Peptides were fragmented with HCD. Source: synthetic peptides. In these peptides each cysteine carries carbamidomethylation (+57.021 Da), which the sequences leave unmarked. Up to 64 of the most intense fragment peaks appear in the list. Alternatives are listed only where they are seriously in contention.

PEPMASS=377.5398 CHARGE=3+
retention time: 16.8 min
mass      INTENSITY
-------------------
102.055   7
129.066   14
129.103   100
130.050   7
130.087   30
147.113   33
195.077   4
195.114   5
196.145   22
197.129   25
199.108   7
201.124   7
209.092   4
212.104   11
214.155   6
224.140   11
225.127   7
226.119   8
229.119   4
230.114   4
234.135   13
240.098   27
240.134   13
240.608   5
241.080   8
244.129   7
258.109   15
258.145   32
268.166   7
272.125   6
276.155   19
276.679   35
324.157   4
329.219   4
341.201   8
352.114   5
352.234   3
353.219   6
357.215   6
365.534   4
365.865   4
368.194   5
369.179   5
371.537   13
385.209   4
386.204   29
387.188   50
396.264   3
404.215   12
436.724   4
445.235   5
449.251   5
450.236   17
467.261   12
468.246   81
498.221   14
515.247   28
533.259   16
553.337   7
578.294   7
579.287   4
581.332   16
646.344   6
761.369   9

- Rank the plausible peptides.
  - QIKDLEQEK (firm, 99%)

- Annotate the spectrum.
  147.113 y1+
276.155 y2+
404.215 y3+
533.259 y4+
646.344 y5+
761.369 y6+
445.235 y7++
129.103 y1-H2O+
130.087 y1-NH3+
258.145 y2-H2O+
386.204 y3-H2O+
387.188 y3-NH3+
515.247 y4-H2O+
436.724 y7-NH3++
224.140 b2-H2O+
225.127 b2-NH3+
352.234 b3-H2O+
353.219 b3-NH3+
467.261 b4-H2O+
468.246 b4-NH3+
234.135 b4-H2O++
581.332 b5-NH3+
214.155 a2+
371.537 precursor-H2O+++
201.124 DL-CO internal
229.119 DL internal
230.114 EQ-CO internal
240.098 EQ-H2O internal
244.129 KD internal
258.109 EQ internal
357.215 IKD internal
102.055 immonium E

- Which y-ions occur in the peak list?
  y1, y2, y3, y4, y5, y6 and y7.

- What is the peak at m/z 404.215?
  That's y3+ at m/z 404.215, in other words the last 3 residues (QEK), charge 1+.